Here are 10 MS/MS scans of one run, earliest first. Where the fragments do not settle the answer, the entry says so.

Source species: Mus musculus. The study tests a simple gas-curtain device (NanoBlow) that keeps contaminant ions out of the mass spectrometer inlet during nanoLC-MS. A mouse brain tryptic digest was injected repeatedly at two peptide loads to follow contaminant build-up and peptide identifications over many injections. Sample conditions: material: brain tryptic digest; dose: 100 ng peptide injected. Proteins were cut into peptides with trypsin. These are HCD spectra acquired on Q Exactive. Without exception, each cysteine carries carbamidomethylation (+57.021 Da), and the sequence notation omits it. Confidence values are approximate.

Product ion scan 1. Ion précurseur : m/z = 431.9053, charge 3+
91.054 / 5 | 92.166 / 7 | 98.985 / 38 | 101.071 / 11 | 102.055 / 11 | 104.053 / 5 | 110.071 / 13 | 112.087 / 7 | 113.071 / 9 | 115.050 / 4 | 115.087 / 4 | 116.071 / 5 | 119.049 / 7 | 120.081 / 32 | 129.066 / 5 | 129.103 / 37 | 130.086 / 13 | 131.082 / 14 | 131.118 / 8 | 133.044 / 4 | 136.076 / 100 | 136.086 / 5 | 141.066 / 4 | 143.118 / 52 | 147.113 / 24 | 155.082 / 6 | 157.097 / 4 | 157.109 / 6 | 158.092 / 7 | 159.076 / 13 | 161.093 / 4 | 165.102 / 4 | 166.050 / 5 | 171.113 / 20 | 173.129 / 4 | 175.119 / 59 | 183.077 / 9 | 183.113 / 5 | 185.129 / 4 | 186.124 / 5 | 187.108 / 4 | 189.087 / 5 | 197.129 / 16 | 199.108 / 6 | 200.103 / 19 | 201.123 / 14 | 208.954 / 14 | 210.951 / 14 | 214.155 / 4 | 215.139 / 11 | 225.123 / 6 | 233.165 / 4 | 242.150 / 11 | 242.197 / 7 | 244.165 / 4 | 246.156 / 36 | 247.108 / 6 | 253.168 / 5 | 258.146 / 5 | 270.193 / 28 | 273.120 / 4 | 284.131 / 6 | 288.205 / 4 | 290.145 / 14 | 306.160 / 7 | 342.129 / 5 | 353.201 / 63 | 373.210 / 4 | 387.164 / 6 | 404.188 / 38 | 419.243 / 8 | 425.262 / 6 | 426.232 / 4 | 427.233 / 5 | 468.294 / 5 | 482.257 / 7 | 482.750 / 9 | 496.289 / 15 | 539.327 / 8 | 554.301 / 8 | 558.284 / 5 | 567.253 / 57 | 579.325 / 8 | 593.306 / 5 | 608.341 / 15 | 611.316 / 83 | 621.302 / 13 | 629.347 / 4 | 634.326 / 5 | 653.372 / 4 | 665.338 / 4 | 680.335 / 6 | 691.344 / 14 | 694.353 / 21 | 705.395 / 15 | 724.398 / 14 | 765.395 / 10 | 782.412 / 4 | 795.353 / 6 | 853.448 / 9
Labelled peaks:
y1+	175.119
y2+	288.205
y3+	425.262
y4+	554.301
y5+	653.372
y6+	782.412
y7+	853.448
y7++	427.233
b2+	200.103
y1-H2O+	157.109
y1-NH3+	158.092
y6-NH3+	765.395
y8-H2O++	482.257
y8-NH3++	482.750
b2-NH3+	183.077
precursor-NH3+++	426.232
imm. Q	101.071
imm. E	102.055
imm. H	110.071
imm. R-NH3	112.087
Best hit: AQLQAEVEHLR - 0.90
Likely interfering peptide: RLPEDLYNDR, 3+, precursor 430.89. Ions: b2+ 270.193, y2+ 290.145, y3+ 404.188, b4+ 496.289, y4+ 567.253, b5+ 611.316, y5+ 680.335, b6+ 724.398

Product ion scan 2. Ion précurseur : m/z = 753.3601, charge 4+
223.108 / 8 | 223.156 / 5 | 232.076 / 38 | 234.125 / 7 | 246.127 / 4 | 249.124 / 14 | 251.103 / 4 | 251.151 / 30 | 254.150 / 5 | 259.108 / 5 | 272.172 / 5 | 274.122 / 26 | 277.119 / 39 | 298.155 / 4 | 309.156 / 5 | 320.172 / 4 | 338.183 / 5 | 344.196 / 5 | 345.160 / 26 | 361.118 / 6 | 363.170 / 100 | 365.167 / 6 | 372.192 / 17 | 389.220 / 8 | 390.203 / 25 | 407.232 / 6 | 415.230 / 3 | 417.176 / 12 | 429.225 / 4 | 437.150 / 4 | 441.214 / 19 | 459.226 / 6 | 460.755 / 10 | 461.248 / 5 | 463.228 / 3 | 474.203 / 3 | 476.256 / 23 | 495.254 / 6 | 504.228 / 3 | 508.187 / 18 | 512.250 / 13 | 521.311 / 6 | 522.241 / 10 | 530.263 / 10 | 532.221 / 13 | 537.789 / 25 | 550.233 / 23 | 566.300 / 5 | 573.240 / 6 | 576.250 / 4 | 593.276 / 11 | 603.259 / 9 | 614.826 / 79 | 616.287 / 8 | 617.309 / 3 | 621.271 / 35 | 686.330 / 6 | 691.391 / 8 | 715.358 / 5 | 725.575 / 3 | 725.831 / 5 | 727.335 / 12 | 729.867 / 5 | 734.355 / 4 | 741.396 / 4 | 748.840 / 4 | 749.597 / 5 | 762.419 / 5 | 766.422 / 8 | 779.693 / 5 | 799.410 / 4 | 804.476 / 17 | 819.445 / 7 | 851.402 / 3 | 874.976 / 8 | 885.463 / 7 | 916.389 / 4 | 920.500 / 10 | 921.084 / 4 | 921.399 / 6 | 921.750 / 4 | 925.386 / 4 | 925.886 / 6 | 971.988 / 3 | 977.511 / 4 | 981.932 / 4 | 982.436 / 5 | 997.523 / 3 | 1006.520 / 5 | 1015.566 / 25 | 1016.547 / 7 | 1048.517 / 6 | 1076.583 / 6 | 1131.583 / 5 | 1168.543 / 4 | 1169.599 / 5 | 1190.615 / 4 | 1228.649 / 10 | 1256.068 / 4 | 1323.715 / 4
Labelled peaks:
y5+	616.287
y6+	715.358
y8+	885.463
y9+	1048.517
y20++	1168.543
b2+	251.151
b3+	338.183
b16++	925.386
b17++	981.932
y2-NH3+	277.119
y4-CH4SO+	415.230
b3-H2O+	320.172
b16-H2O++	916.389
a2+	223.156
precursor-H2O++++	748.840
b16++ M+1	925.886
b17++ M+1	982.436
Best hit: LHSYSSPTFCDHCGSLLYGLVHQGM(+15.99)K - 0.90

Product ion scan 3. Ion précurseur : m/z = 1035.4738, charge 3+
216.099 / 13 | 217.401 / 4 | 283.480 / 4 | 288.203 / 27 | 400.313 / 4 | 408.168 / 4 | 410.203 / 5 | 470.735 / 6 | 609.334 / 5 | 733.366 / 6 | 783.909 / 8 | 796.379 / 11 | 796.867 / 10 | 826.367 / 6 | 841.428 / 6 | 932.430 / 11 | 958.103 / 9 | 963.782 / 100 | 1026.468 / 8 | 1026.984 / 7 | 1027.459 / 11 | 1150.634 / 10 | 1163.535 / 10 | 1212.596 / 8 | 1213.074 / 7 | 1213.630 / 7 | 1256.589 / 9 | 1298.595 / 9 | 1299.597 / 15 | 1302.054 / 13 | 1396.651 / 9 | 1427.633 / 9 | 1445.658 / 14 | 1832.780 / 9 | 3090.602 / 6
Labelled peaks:
y2+	288.203
y11+	1298.595
y12+	1427.633
y14++	826.367
y18++	1026.468
y26++	1396.651
y27+++	963.782
b2+	216.099
b4+	410.203
b19++	932.430
Best hit: TNPPGQSVSANTVAESHEGEFGCTLMDLR - 0.90

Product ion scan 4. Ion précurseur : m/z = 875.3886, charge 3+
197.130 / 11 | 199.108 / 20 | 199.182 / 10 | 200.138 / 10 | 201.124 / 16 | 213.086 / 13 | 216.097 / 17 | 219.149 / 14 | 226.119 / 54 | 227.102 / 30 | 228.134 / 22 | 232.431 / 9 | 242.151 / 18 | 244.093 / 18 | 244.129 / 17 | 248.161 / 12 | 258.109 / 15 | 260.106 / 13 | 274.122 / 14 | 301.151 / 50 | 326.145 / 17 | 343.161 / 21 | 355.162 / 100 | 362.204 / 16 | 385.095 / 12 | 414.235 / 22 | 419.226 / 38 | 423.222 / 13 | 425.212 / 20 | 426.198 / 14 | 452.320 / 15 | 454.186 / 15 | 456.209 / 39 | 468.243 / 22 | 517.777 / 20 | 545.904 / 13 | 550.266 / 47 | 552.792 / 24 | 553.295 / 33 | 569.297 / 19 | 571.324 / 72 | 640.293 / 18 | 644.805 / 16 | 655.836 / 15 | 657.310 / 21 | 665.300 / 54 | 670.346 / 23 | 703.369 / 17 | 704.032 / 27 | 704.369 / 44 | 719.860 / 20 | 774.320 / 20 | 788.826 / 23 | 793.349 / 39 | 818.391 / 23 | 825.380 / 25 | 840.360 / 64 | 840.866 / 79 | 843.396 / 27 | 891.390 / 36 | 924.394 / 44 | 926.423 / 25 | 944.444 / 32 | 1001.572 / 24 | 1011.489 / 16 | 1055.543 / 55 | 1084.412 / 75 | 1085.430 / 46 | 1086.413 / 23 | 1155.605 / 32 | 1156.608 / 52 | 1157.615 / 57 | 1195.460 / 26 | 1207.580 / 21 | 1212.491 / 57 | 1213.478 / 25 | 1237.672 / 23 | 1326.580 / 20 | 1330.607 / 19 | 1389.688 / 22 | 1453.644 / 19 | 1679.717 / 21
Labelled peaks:
y2+	248.161
y3+	362.204
y4+	419.226
y5+	550.266
y6+	665.300
y7+	793.349
y8+	924.394
y9+	1084.412
y10+	1212.491
y12+	1453.644
y14+	1679.717
y14++	840.360
b3+	301.151
b4+	414.235
b6+	657.310
b7+	843.396
b8+	944.444
y8-NH3++	454.186
y10-NH3+	1195.460
b6-NH3+	640.293
b7-H2O+	825.380
b8-H2O+	926.423
internal NLD	343.161
internal PEQ	355.162
internal TPEQ	456.209
internal PEQI	468.243
y14++ M+1	840.866
Best hit: SVNLDQWTPEQIQCMQDMGNTK isolated at M+1 - 0.90

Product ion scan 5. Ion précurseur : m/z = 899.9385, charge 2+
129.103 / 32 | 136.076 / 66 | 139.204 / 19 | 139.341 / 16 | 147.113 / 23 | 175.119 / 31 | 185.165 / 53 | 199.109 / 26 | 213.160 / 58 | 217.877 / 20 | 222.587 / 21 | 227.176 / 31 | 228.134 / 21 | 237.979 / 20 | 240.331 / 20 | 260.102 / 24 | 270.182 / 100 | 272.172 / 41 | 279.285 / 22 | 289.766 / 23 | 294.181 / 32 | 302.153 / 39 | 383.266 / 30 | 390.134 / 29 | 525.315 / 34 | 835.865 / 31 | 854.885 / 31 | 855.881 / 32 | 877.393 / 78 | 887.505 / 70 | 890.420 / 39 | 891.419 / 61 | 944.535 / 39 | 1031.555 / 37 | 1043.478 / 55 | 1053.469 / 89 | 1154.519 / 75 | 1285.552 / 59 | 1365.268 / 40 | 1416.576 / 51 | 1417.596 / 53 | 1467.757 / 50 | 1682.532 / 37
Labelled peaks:
y1+	147.113
y9+	1053.469
y10+	1154.519
y11+	1285.552
b2+	213.160
b3+	270.182
b4+	383.266
y1-H2O+	129.103
a2+	185.165
precursor-NH3++	891.419
internal GLM	302.153
Best hit: VIGLMMTACDLCSVTK - 0.90

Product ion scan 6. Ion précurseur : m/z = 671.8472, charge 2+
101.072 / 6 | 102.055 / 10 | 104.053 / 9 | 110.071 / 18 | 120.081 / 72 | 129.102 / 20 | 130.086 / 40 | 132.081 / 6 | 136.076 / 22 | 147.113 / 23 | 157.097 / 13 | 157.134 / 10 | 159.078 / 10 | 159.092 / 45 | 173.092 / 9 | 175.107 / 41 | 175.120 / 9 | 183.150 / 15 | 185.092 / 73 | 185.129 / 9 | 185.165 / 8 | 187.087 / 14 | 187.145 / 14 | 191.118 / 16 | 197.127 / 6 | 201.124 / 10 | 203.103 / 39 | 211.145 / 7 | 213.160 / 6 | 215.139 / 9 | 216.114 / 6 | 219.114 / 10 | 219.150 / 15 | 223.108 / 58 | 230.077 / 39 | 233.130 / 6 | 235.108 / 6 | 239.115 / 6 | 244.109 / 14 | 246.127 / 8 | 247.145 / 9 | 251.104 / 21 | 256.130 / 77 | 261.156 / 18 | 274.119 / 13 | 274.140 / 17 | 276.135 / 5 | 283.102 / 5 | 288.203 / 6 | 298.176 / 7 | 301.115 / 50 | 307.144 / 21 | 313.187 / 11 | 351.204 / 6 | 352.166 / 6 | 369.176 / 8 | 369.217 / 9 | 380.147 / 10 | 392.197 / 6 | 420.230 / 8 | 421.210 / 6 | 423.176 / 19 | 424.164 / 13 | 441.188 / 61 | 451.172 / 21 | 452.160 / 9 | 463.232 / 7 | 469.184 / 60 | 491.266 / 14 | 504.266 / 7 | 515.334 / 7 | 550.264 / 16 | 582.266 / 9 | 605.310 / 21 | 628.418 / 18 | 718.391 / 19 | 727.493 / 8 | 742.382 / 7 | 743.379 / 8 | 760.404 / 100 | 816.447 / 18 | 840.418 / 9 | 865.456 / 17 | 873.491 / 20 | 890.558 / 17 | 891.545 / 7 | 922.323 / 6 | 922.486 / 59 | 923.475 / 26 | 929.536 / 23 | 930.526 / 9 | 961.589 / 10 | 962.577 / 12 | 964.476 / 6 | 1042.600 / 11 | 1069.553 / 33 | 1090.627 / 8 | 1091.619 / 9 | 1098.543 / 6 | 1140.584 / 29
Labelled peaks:
y1+	147.113
y2+	307.144
y3+	420.230
y4+	491.266
y5+	605.310
y6+	718.391
y7+	865.456
y8+	922.486
y9+	1069.553
y10+	1140.584
b2+	203.103
b3+	274.140
b4+	421.210
b9+	923.475
y1-H2O+	129.102
y1-NH3+	130.086
b2-H2O+	185.092
b3-H2O+	256.130
a2+	175.107
internal AFG	276.135
internal FGF	352.166
imm. F	120.081
Best hit: TTAFGFLNALCK - 0.99

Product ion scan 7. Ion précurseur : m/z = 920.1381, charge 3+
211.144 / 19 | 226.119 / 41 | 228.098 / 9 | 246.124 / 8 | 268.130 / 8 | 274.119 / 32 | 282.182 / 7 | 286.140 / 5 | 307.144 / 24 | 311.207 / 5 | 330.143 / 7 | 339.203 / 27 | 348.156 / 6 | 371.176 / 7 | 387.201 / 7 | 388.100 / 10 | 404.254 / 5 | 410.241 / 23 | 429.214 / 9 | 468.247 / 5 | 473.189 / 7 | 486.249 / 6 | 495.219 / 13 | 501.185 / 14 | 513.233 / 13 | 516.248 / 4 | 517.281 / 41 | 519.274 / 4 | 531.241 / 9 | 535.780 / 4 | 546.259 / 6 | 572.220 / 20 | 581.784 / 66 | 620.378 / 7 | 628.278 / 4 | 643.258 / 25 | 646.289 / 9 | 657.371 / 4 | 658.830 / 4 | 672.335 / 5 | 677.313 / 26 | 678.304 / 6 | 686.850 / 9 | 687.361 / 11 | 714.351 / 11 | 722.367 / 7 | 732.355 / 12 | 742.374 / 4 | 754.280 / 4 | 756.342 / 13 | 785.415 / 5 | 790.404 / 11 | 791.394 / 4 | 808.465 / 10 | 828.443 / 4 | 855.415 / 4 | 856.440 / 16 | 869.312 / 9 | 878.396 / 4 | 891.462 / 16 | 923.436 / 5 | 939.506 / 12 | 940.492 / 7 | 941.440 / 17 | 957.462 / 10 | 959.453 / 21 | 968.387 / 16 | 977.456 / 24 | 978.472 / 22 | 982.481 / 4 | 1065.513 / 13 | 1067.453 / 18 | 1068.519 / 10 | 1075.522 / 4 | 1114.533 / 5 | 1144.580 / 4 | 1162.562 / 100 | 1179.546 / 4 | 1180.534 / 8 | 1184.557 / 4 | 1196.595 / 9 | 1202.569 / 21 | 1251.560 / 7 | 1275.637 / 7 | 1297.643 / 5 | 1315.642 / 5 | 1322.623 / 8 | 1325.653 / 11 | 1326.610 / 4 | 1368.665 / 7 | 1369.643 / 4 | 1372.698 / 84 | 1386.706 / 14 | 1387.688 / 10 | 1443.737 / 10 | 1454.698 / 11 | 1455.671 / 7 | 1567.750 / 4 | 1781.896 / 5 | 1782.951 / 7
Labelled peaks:
y2+	307.144
y4+	517.281
y5+	677.313
y6+	790.404
y8+	978.472
y9+	1065.513
y10+	1162.562
y10++	581.784
y11+	1275.637
y12+	1372.698
y12++	686.850
y13+	1443.737
y13++	722.367
y16++	891.462
b6+	531.241
b9+	878.396
b10+	977.456
b12+	1202.569
b13+	1315.642
b14+	1386.706
b3-H2O+	228.098
b6-H2O+	513.233
b10-H2O+	959.453
b12-H2O+	1184.557
b13-H2O+	1297.643
b14-H2O+	1368.665
b14-NH3+	1369.643
internal PL	211.144
internal PQ	226.119
internal STP-H2O	268.130
internal IAP	282.182
internal STP	286.140
internal SPY-H2O	330.143
internal PQI	339.203
internal SPY	348.156
internal LCP	371.176
internal PQIA	410.241
internal PTSPY	546.259
internal PQIAPL	620.378
internal PSSTLC	646.289
internal PYSVPQ	672.335
Best hit: GSTPTSPYSVPQIAPLPSSTLCPICK - 0.99

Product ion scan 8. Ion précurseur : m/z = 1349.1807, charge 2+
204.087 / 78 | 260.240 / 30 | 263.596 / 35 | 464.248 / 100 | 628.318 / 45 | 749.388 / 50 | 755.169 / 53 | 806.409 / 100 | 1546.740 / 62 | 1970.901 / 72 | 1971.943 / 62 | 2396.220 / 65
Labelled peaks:
y4+	464.248
y7+	749.388
y8+	806.409
y19+	1970.901
Best hit: VTNGELLAQYMAEAASELGPSTPYGK - 0.60

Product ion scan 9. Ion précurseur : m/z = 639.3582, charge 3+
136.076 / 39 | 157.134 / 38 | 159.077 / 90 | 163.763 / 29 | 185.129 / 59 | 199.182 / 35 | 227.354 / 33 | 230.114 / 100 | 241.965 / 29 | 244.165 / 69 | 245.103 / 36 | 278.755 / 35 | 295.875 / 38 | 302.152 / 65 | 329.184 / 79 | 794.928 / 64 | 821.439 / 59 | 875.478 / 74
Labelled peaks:
y2+	244.165
y7+	875.478
b2+	159.077
b3+	230.114
b4+	329.184
internal LA-CO	157.134
internal LA	185.129
internal VMA	302.152
imm. Y	136.076
Best hit: SAAVVMAVAQLYFHLAPK - 0.90

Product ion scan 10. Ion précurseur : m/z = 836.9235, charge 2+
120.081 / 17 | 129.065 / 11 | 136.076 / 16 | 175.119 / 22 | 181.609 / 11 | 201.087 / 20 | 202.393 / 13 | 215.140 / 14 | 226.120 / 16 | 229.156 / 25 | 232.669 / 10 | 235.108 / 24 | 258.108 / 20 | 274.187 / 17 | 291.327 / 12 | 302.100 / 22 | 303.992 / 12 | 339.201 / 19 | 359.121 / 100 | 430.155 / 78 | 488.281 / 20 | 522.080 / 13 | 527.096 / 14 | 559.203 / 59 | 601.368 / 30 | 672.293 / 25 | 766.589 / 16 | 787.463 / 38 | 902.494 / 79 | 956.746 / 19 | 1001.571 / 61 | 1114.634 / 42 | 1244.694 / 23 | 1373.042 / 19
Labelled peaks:
y4+	488.281
y5+	601.368
y6+	787.463
y7+	902.494
y9+	1114.634
b5+	559.203
Best hit: NENSNVLDWLMPLK - 0.90